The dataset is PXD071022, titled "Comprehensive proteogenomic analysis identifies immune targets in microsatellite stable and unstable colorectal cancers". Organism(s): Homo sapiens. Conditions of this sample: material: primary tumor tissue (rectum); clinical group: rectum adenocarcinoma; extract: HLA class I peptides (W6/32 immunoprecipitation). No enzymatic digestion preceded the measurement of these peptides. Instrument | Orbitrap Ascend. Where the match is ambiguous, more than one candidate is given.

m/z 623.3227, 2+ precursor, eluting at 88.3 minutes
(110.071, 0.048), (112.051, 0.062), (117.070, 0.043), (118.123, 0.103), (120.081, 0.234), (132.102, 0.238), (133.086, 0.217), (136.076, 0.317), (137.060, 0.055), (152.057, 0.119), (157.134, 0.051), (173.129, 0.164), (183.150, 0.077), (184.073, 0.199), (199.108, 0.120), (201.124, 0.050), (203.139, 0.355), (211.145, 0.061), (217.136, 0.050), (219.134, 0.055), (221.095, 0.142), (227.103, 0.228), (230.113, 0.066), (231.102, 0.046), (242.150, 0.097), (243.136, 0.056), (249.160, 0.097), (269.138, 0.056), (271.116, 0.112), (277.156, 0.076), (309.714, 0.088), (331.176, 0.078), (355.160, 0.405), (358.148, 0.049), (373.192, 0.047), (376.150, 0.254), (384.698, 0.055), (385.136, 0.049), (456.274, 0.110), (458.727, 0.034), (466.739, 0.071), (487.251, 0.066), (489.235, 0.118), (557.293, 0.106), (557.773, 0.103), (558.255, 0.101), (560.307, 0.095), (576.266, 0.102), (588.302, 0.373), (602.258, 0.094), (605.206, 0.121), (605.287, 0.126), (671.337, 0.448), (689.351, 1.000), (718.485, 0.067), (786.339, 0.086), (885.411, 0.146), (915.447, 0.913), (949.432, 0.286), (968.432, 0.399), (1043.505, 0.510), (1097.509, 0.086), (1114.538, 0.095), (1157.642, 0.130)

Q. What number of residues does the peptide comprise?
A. 11 residues long.

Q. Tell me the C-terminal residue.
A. Leucine or isoleucine, written L/I.

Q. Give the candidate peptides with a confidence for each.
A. LPYDVTPEQAL - confident

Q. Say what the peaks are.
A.
132.102  y1
203.139  y2
557.293  y5
211.145  b2
489.235  b4
588.302  b5
689.351  b6
915.447  b8
1043.505  b9
1114.538  b10
671.337  b6-H2O
1097.509  b10-NH3
183.150  a2
560.307  a5
173.129  internal VT-CO
199.108  internal TP
201.124  internal VT
227.103  internal PE
355.160  internal PEQ
376.150  internal PYD
576.266  internal PYDVT
136.076  Y immonium

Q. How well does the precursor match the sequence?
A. The deviation from the calculated m/z of 623.3217 is +1.6 ppm.

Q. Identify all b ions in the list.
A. b2, b4, b5, b6, b8, b9 and b10.

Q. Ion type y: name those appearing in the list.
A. y1, y2 and y5.